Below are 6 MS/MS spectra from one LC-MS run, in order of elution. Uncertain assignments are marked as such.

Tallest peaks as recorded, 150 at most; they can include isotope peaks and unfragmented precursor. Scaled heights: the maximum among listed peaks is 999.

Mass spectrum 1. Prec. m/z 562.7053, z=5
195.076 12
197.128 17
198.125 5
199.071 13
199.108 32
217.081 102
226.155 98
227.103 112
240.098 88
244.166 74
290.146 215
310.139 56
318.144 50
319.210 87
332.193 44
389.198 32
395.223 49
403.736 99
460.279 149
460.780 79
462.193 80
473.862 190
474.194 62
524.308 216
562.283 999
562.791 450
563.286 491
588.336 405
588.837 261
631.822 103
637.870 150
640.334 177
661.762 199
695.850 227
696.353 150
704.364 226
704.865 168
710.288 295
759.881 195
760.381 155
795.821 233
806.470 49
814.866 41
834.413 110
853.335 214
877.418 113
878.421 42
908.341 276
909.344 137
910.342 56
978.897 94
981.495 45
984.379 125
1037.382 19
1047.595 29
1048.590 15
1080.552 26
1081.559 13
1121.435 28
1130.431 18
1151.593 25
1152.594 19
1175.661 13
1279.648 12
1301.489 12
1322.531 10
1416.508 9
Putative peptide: KRPAPQQIQQVQQQAVQNRNHNAK
Confidence: very likely
Ions assigned:
332.19 → y3
981.50 → y8
1080.55 → y9
1151.59 → y10
1279.65 → y11
640.33 → y11++
704.36 → y12++
806.47 → b7
403.74 → b7++
460.28 → b8++
1047.60 → b9
524.31 → b9++
1175.66 → b10
588.34 → b10++
637.87 → b11++
631.82 → y11-NH3++
695.85 → y12-NH3++
759.88 → y13-NH3++
395.22 → b7-NH3++
460.78 → b8++ iso1
588.84 → b10++ iso1
696.35 → y12-NH3++ iso1
704.87 → y12++ iso1
760.38 → y13-NH3++ iso1
1048.59 → b9 iso1
1081.56 → y9 iso1
1152.59 → y10 iso1

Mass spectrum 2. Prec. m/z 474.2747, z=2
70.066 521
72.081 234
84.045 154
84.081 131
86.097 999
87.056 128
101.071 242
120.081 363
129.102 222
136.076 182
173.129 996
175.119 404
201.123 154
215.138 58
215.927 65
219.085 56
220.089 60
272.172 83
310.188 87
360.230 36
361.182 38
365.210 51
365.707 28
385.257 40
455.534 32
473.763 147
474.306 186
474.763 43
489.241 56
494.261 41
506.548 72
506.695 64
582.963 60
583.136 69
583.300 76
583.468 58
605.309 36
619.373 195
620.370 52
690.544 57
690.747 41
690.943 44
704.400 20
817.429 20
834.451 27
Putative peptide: LSQPHLPR
Confidence: near certain
Ions assigned:
175.12 → y1
272.17 → y2
385.26 → y3
619.37 → y5
310.19 → y5++
834.45 → y7
201.12 → b2
365.71 → y6-NH3++
817.43 → y7-NH3
173.13 → a2
70.07 → immonium P
84.05 → immonium Q-NH3
86.10 → immonium L/I
101.07 → immonium Q

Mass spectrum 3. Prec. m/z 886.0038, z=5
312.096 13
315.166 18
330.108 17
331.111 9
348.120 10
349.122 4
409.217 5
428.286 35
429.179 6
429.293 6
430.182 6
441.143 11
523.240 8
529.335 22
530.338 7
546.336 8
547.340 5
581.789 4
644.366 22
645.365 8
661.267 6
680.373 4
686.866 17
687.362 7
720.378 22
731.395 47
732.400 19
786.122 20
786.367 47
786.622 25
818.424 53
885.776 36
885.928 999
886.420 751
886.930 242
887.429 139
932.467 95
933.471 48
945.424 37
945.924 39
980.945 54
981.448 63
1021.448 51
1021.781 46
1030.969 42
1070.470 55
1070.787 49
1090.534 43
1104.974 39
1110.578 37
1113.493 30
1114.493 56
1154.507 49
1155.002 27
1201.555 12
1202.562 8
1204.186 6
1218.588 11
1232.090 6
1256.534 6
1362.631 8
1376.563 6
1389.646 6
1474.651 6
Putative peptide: SQVEDAEDREDTVSEEKPESHNHGQNLFQSANSSDTPALK
Confidence: very likely
Ions assigned:
428.29 → y4
529.34 → y5
644.37 → y6
731.40 → y7
818.42 → y8
932.47 → y9
1090.53 → y11
1218.59 → y12
315.17 → b3
1256.53 → b22++
1201.56 → y12-NH3
429.29 → y4 iso1
530.34 → y5 iso1
645.37 → y6 iso1
732.40 → y7 iso1
933.47 → y9 iso1
1202.56 → y12-NH3 iso1

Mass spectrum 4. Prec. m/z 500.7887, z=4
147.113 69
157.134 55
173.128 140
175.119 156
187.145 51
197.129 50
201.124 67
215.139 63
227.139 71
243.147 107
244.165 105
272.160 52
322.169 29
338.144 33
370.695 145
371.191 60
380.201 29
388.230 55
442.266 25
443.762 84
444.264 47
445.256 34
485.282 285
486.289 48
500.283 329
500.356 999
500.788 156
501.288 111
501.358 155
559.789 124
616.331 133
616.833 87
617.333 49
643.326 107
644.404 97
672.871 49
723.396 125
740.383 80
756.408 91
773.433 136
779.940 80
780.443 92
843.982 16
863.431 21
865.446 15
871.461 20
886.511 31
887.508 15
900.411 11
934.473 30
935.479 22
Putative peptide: LAEKLTILNDRGVGMLTR
Confidence: very likely
Ions assigned:
175.12 → y1
445.26 → y8++
559.79 → y10++
616.33 → y11++
672.87 → y12++
723.40 → y13++
779.94 → y14++
843.98 → y15++
442.27 → b4
157.13 → a2
500.79 → prec++++
616.83 → y11++ iso1
617.33 → y11++ iso2
780.44 → y14++ iso1

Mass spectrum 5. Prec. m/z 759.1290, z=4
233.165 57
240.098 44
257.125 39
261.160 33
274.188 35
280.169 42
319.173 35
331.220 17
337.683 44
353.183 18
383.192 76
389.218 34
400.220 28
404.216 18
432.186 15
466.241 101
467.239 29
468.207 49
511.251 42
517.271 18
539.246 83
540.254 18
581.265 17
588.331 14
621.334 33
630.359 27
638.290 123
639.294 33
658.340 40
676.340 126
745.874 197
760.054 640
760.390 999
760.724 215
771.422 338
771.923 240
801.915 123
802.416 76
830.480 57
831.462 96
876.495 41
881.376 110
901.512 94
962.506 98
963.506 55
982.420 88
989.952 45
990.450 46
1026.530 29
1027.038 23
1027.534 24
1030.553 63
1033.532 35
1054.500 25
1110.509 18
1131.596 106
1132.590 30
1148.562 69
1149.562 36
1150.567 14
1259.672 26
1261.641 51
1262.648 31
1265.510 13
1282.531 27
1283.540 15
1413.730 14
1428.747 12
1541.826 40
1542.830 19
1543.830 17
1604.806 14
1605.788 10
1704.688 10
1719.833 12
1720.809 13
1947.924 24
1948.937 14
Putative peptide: KEKEVIMRADDLLPLGDQTQDGDFGSR
Confidence: very likely
Ions assigned:
319.17 → y3
466.24 → y4
581.27 → y5
638.29 → y6
881.38 → y8
982.42 → y9
1282.53 → y12
658.34 → b11++
1428.75 → b12
1541.83 → b13
771.42 → b13++
876.50 → b15++
962.51 → b17++
1026.53 → b18++
432.19 → y8-H2O++
1265.51 → y12-NH3
383.19 → internal-PLGD
511.25 → internal-PLGDQ
639.29 → y6 iso1
771.92 → b13++ iso1
1027.04 → b18++ iso1
1027.53 → b18++ iso2
1283.54 → y12 iso1
1542.83 → b13 iso1
1543.83 → b13 iso2

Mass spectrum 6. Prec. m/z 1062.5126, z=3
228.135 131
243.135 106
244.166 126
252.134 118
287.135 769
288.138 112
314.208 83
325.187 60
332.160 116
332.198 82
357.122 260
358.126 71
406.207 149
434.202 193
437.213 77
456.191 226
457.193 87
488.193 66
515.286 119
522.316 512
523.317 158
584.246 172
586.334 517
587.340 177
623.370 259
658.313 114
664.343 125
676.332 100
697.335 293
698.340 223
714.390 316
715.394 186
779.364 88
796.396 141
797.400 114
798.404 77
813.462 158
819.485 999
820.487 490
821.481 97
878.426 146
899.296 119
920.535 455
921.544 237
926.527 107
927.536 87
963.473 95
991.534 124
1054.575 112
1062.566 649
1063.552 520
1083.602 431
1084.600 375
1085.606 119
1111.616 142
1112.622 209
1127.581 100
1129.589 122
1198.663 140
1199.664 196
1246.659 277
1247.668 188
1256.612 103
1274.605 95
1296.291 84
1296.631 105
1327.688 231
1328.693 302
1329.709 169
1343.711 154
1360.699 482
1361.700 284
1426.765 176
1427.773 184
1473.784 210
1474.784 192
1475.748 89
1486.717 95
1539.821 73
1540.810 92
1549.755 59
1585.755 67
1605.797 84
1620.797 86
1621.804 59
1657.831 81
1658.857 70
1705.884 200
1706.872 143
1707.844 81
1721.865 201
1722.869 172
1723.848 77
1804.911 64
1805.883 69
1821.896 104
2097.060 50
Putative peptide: SQAFLEMASEEAAVTM(ox)INYYTPVTPHLR
Confidence: toss-up
Close rivals: SQAFLEM(ox)ASEEAAVTMINYYTPVTPHLR (toss-up)
Same sequence; the site is what is uncertain.
Ions assigned for the first candidate:
522.32 → y4
623.37 → y5
819.49 → y7
920.54 → y8
1083.60 → y9
1246.66 → y10
1360.70 → y11
1473.78 → y12
1721.87 → y14
1549.76 → y27++
287.14 → b3
434.20 → b4
676.33 → b6
658.31 → b6-H2O
406.21 → a4
332.20 → internal-AFL
288.14 → b3 iso1
523.32 → y4 iso1
820.49 → y7 iso1
921.54 → y8 iso1
1084.60 → y9 iso1
1085.61 → y9 iso2
1247.67 → y10 iso1
1361.70 → y11 iso1
1474.78 → y12 iso1
1722.87 → y14 iso1

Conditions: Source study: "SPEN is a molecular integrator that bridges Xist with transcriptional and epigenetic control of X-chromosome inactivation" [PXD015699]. Species sampled: Mus musculus. The sample: material: nuclear extract; extract: GFP-trap immunoprecipitate. Digestion: trypsin. Acquired on Q Exactive HF-X with HCD.